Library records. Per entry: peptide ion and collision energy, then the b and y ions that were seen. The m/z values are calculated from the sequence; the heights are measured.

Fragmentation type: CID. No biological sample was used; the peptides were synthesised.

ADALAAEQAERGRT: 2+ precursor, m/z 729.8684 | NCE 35
258.108:3 = b3
333.188:2 = y3
371.193:3 = b4
409.217:6 = y7^2
442.230:3 = b5
473.739:2 = y8^2
489.289:6 = y4
509.257:6 = y9^2
513.267:2 = b6
544.776:3 = y10^2
592.289:2 = b12^2
601.318:4 = y11^2
618.332:1 = y5
636.836:100 = y12^2
642.309:3 = b7
670.339:23 = b13^2
689.369:3 = y6
694.350:4 = y13^2
770.368:2 = b8
817.427:3 = y7
841.405:1 = b9
970.448:3 = b10
1126.549:3 = b11

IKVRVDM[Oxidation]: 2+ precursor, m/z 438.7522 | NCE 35
166.053:10 = y1
242.186:13 = b2
281.080:4 = y2
341.255:5 = b3
356.229:8 = b6^2
380.149:2 = y3
382.210:44 = y6^2
497.356:3 = b4
536.250:13 = y4
596.424:4 = b5
635.318:100 = y5
711.451:18 = b6
763.413:7 = y6

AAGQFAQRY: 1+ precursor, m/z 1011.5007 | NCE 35
328.162:3 = b4
338.182:4 = y2
466.241:5 = y3
475.230:14 = b5
537.278:8 = y4
546.267:13 = b6
674.326:13 = b7
684.346:15 = y5
812.405:11 = y6
830.427:100 = b8
869.426:18 = y7
940.464:5 = y8

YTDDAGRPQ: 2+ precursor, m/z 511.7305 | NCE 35
244.129:36 = y2
265.118:40 = b2
380.145:11 = b3
390.170:2 = b7^2
400.230:7 = y3
430.199:9 = y8^2
457.252:72 = y4
495.172:28 = b4
528.289:26 = y5
566.209:26 = b5
623.231:5 = b6
643.316:21 = y6
758.343:100 = y7
779.332:41 = b7
859.390:4 = y8